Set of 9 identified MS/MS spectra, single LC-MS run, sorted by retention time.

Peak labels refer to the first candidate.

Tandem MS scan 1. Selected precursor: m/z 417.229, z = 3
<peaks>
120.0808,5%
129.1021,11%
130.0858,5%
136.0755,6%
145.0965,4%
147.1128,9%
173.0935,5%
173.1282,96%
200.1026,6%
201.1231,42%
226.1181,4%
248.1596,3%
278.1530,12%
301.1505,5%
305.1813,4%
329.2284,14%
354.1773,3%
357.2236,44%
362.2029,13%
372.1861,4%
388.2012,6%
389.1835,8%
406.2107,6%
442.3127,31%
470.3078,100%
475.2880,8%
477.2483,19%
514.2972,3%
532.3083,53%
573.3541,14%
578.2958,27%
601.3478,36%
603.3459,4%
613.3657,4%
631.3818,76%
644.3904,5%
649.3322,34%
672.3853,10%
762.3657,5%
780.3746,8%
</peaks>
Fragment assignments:
| m/z | ion |
|---|---|
| 147.1128 | y1 +K |
| 278.1530 | y2 +M |
| 406.2107 | y3 +Q |
| 477.2483 | y4 +A |
| 578.2958 | y5 +T |
| 649.3322 | y6 +A |
| 780.3746 | y7 +M |
| 357.2236 | b3 +RTV |
| 470.3078 | b4 +L |
| 601.3478 | b5 +M |
| 672.3853 | b6 +A |
| 129.1021 | y1-H2O |
| 130.0858 | y1-NH3 |
| 388.2012 | y3-H2O |
| 389.1835 | y3-NH3 |
| 762.3657 | y7-H2O |
| 329.2284 | a3 |
| 442.3127 | a4 |
| 573.3541 | a5 |
| 644.3904 | a6 |
| 145.0965 | AT-CO internal |
| 173.0935 | AT internal |
| 173.1282 | TV-CO internal |
| 200.1026 | AQ internal |
| 201.1231 | TV internal |
| 301.1505 | TAQ internal |
| 372.1861 | ATAQ internal |
Assignment: RTVLMATAQMK, probability 99%
Order not shown by the fragments: R1-V3

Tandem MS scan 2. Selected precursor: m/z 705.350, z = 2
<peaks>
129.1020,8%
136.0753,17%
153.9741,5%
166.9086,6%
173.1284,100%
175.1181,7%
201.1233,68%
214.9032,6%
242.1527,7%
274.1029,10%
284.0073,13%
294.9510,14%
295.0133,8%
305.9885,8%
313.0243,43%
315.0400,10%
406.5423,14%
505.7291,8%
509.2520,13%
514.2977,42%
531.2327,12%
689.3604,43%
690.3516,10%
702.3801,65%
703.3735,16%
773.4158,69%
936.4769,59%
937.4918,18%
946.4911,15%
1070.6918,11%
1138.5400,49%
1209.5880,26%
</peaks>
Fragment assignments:
| m/z | ion |
|---|---|
| 175.1181 | y1 +R |
| 514.2977 | y4 +PEL |
| 702.3801 | y6 +ST |
| 773.4158 | y7 +A |
| 936.4769 | y8 +Y |
| 1138.5400 | y10 +N(+0.98)S |
| 1209.5880 | y11 +A |
| 201.1233 | b2 +SL |
| 173.1284 | a2 |
| 274.1029 | AN(+0.98)S internal |
| 136.0753 | Y immonium |
Assignment: SLAN(+0.98)SYASTPELR, probability 99%
Protein match: Dedicator of cytokinesis protein 10 (DOCK10, Q96BY6) | Protein's organism: Homo sapiens | Order not shown by the fragments: S1-L2, N4-S5, S8-T9, P10-L12

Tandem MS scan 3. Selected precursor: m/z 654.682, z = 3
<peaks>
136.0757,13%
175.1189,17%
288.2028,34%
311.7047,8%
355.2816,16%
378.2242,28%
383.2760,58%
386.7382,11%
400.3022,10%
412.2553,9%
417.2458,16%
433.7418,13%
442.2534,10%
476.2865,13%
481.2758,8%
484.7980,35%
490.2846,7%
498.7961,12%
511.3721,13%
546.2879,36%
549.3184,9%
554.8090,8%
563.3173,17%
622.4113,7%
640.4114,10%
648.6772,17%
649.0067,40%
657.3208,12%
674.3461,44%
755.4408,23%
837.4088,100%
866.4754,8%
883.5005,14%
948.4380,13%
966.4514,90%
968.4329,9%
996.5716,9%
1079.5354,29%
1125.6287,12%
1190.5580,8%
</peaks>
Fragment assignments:
| m/z | ion |
|---|---|
| 175.1189 | y1 +R |
| 288.2028 | y2 +L |
| 417.2458 | y3 +E |
| 546.2879 | y4 +E |
| 674.3461 | y5 +Q |
| 837.4088 | y6 +Y |
| 966.4514 | y7 +E |
| 1079.5354 | y8 +L |
| 383.2760 | b3 +RLI |
| 511.3721 | b4 +K |
| 640.4114 | b5 +E |
| 755.4408 | b6 +D |
| 378.2242 | b6++ |
| 883.5005 | b7 +Q |
| 442.2534 | b7++ |
| 498.7961 | b8++ +L |
| 1125.6287 | b9 +E |
| 563.3173 | b9++ |
| 657.3208 | y5-NH3 |
| 948.4380 | y7-H2O |
| 1190.5580 | y9-NH3 |
| 311.7047 | b5-H2O++ |
| 866.4754 | b7-NH3 |
| 433.7418 | b7-NH3++ |
| 490.2846 | b8-NH3++ |
| 554.8090 | b9-NH3++ |
| 355.2816 | a3 |
| 648.6772 | p-H2O+++ |
| 649.0067 | p-NH3+++ |
| 136.0757 | Y immonium |
Assignment: RLIKEDQLEYQEELR, probability 99%
Protein match: Dedicator of cytokinesis protein 10 (DOCK10, Q96BY6) | Protein's organism: Homo sapiens | Order not shown by the fragments: R1-I3

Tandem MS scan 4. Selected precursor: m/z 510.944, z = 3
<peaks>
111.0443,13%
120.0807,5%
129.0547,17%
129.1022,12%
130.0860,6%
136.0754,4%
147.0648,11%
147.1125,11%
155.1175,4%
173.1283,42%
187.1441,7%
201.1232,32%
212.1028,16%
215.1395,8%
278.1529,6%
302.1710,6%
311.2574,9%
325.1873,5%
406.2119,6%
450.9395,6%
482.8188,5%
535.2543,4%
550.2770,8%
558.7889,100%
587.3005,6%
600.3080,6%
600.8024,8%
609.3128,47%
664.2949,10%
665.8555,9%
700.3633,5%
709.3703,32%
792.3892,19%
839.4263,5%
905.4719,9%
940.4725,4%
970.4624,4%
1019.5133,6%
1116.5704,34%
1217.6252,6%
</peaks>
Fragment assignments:
| m/z | ion |
|---|---|
| 147.1125 | y1 +K |
| 278.1529 | y2 +M |
| 406.2119 | y4 +GA |
| 535.2543 | y5 +E |
| 664.2949 | y6 +E |
| 792.3892 | y7 +K |
| 905.4719 | y8 +I |
| 1019.5133 | y9 +N |
| 1116.5704 | y10 +P |
| 558.7889 | y10++ |
| 1217.6252 | y11 +T |
| 609.3128 | y11++ |
| 665.8555 | y12++ +I |
| 709.3703 | y13++ +S |
| 201.1232 | b2 +LS |
| 129.1022 | y1-H2O |
| 130.0860 | y1-NH3 |
| 550.2770 | y10-NH3++ |
| 600.3080 | y11-H2O++ |
| 600.8024 | y11-NH3++ |
| 700.3633 | y13-H2O++ |
| 173.1283 | a2 |
| 187.1441 | IT-CO internal |
| 212.1028 | PN internal |
| 215.1395 | IT internal |
| 302.1710 | SIT internal |
| 325.1873 | PNI internal |
Assignment: LSITPNIKEEGAMK, probability 99%
Protein match: Dedicator of cytokinesis protein 10 (DOCK10, Q96BY6) | Protein's organism: Homo sapiens | Order not shown by the fragments: G11-A12

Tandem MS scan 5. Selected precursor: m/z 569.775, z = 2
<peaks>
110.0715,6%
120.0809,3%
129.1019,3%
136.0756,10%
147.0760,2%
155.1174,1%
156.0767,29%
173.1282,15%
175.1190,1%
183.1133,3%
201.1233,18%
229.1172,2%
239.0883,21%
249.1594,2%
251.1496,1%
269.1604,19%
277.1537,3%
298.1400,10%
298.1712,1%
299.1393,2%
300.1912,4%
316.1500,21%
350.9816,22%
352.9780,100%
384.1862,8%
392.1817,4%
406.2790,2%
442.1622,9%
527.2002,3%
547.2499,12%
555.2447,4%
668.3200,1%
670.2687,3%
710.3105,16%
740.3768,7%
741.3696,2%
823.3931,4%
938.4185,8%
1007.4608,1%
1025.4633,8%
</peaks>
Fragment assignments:
| m/z | ion |
|---|---|
| 156.0767 | y1 +H |
| 269.1604 | y2 +I |
| 384.1862 | y3 +D |
| 547.2499 | y4 +Y |
| 710.3105 | y5 +Y |
| 823.3931 | y6 +L |
| 938.4185 | y7 +D |
| 1025.4633 | y8 +S |
| 201.1233 | b2 +LS |
| 316.1500 | b3 +D |
| 251.1496 | y2-H2O |
| 183.1133 | b2-H2O |
| 298.1400 | b3-H2O |
| 173.1282 | a2 |
| 229.1172 | DL internal |
| 249.1594 | LY-CO internal |
| 277.1537 | LY internal |
| 392.1817 | DLY internal |
| 442.1622 | YYD internal |
| 555.2447 | DLYY internal |
| 110.0715 | H immonium |
| 136.0756 | Y immonium |
Assignment: LSDLYYDIH, probability 99%
Protein match: Dedicator of cytokinesis protein 10 (DOCK10, Q96BY6) | Protein's organism: Homo sapiens | Order not shown by the fragments: none

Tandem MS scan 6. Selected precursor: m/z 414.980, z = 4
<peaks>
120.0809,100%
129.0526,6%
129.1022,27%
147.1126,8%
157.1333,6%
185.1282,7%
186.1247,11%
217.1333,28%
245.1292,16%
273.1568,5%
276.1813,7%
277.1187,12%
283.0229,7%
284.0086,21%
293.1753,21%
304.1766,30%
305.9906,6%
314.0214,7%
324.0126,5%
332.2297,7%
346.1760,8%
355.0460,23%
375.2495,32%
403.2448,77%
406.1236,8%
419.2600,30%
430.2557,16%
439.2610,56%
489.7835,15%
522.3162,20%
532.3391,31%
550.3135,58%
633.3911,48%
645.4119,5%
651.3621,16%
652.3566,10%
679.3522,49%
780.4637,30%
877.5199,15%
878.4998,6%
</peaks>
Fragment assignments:
| m/z | ion |
|---|---|
| 147.1126 | y1 +K |
| 332.2297 | y3 +GK |
| 419.2600 | y4 +S |
| 532.3391 | y5 +L |
| 633.3911 | y6 +T |
| 780.4637 | y7 +F |
| 877.5199 | y8 +P |
| 439.2610 | y8++ |
| 293.1753 | y8+++ |
| 489.7835 | y9++ +T |
| 304.1766 | b2 +RF |
| 403.2448 | b3 +V |
| 550.3135 | b4 +F |
| 679.3522 | b5 +E |
| 129.1022 | y1-H2O |
| 430.2557 | y8-H2O++ |
| 276.1813 | a2 |
| 375.2495 | a3 |
| 522.3162 | a4 |
| 651.3621 | a5 |
| 186.1247 | GK internal |
| 217.1333 | PF-CO internal |
| 245.1292 | PF internal |
| 273.1568 | SGK internal |
| 277.1187 | FE internal |
| 346.1760 | TPF internal |
| 120.0809 | F immonium |
Assignment: RFVFETPFTLSGKK, probability 90%
Protein match: Dedicator of cytokinesis protein 10 (DOCK10, Q96BY6) | Protein's organism: Homo sapiens | Order not shown by the fragments: R1-F2, G12-K13

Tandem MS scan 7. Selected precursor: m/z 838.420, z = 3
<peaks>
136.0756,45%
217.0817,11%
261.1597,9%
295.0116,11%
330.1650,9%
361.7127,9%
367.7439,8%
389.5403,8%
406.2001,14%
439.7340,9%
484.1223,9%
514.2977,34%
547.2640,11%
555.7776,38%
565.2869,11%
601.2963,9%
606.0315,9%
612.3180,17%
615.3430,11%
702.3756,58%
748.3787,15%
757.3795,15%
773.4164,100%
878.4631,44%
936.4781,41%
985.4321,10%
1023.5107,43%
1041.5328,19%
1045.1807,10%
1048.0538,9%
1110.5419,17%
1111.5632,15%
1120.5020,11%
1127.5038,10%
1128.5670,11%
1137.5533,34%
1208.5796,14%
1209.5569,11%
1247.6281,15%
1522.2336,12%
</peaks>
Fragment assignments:
| m/z | ion |
|---|---|
| 514.2977 | y4 |
| 615.3430 | y5 +T |
| 702.3756 | y6 +S |
| 773.4164 | y7 +A |
| 936.4781 | y8 +Y |
| 1023.5107 | y9 +S |
| 1137.5533 | y10 +N |
| 1208.5796 | y11 +A |
| 878.4631 | b8-CH4SO |
| 136.0756 | Y immonium |
Assignment: PEM(+15.99)LVDLQYSLANSYASTPELR, probability 90%
Protein match: Dedicator of cytokinesis protein 10 (DOCK10, Q96BY6) | Protein's organism: Homo sapiens | Order not shown by the fragments: P1-L11, P19-R22

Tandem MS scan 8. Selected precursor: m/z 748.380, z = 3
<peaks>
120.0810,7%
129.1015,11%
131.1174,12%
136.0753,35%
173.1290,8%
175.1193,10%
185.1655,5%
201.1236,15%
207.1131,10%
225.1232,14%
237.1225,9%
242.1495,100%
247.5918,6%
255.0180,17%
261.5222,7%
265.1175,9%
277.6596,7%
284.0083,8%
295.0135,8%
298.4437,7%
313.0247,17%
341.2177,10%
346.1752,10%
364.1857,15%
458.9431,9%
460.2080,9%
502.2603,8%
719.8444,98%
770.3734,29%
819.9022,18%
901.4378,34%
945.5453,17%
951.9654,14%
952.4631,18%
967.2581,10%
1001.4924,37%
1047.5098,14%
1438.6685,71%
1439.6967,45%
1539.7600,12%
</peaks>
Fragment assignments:
| m/z | ion |
|---|---|
| 175.1193 | y1 +R |
| 1047.5098 | y8 |
| 1438.6685 | y11 +PFF |
| 719.8444 | y11++ |
| 1539.7600 | y12 +T |
| 770.3734 | y12++ |
| 819.9022 | y13++ +V |
| 901.4378 | y14++ +Y |
| 951.9654 | y15++ +T |
| 1001.4924 | y16++ +V |
| 242.1495 | b2 +IQ |
| 341.2177 | b3 +V |
| 225.1232 | b2-NH3 |
| 173.1290 | VT-CO internal |
| 201.1236 | VT internal |
| 237.1225 | TY-CO internal |
| 265.1175 | TY internal |
| 346.1752 | TPF internal |
| 364.1857 | VTY internal |
| 120.0810 | F immonium |
| 136.0753 | Y immonium |
| 952.4631 | y15++ M+1 |
Assignment: IQVTYVTPFFEEKEIEDR, probability 90%
Protein match: Dedicator of cytokinesis protein 10 (DOCK10, Q96BY6) | Protein's organism: Homo sapiens | Order not shown by the fragments: I1-Q2, P8-F10, E11-D17

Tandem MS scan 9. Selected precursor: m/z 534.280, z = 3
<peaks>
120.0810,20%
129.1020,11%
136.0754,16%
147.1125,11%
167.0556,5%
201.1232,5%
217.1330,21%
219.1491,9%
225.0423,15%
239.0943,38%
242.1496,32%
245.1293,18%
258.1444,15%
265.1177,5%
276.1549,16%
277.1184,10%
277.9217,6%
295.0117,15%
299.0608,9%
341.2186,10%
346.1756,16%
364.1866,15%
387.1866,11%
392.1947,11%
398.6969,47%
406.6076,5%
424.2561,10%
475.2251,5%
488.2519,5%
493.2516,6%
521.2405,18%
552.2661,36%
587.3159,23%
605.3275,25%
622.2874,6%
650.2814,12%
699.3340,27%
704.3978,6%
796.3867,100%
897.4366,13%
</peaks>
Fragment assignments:
| m/z | ion |
|---|---|
| 147.1125 | y1 +K |
| 276.1549 | y2 +E |
| 552.2661 | y4 +FE |
| 699.3340 | y5 +F |
| 796.3867 | y6 +P |
| 398.6969 | y6++ |
| 897.4366 | y7 +T |
| 242.1496 | b2 +IQ |
| 341.2186 | b3 +V |
| 605.3275 | b5 +TY |
| 704.3978 | b6 +V |
| 129.1020 | y1-H2O |
| 258.1444 | y2-H2O |
| 387.1866 | y3-H2O |
| 424.2561 | b4-H2O |
| 587.3159 | b5-H2O |
| 201.1232 | VT internal |
| 217.1330 | PF-CO internal |
| 245.1293 | PF internal |
| 265.1177 | TY internal |
| 277.1184 | FE internal |
| 346.1756 | TPF internal |
| 364.1866 | VTY internal |
| 392.1947 | PFF internal |
| 521.2405 | PFFE internal |
| 650.2814 | PFFEE internal |
| 120.0810 | F immonium |
| 136.0754 | Y immonium |
Assignment: IQVTYVTPFFEEK, probability 99%
Protein match: Dedicator of cytokinesis protein 10 (DOCK10, Q96BY6) | Protein's organism: Homo sapiens | Order not shown by the fragments: I1-Q2, T4-Y5, F10-E11

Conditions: Origin (species): Homo sapiens. The method of fragmentation was HCD.